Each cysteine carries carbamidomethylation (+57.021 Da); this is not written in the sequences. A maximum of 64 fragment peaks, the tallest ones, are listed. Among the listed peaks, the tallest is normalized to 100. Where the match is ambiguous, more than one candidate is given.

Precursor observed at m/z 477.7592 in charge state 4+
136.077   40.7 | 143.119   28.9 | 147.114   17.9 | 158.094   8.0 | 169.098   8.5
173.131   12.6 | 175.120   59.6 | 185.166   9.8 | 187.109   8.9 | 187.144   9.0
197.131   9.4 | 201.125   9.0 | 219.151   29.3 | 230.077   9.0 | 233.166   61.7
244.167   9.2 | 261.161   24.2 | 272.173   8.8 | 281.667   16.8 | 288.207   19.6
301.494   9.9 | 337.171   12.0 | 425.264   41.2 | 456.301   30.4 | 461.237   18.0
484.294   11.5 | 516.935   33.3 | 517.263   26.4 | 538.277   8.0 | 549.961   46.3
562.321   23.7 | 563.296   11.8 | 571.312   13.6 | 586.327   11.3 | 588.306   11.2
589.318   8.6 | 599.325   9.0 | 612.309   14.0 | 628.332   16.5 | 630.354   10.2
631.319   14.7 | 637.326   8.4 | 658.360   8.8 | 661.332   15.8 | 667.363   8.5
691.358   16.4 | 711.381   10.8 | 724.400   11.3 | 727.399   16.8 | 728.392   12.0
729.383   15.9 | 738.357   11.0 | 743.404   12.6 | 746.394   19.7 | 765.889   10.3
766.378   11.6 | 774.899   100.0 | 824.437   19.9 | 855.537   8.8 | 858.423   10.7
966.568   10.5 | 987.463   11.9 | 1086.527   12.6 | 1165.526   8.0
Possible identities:
1. IFVGGIK[Dimethyl]EDTEEHHLR	low
2. LFVGGIK[Dimethyl]EDTEEHHLR	low
Annotated peaks, taking the likeliest candidate:
158.094 → y1-NH3
175.120 → y1
233.166 → a2
261.161 → b2
281.667 → y4²⁺
288.207 → y2
425.264 → y3
461.237 → y7²⁺
516.935 → y13³⁺
549.961 → y14³⁺
562.321 → y4
661.332 → y10²⁺
691.358 → y5
746.394 → y12²⁺
765.889 → y13-H2O²⁺
766.378 → y13-NH3²⁺
774.899 → y13²⁺
824.437 → y14²⁺
1165.526 → y9

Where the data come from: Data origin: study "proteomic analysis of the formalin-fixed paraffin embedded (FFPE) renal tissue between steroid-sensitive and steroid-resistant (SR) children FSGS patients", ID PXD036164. In terms of species, the sample is from Homo sapiens. Sample details: material: kidney biopsy, formalin-fixed paraffin-embedded; clinical group: focal segmental glomerulosclerosis (children). Digestion protease: trypsin. Setup: Q Exactive HF, HCD.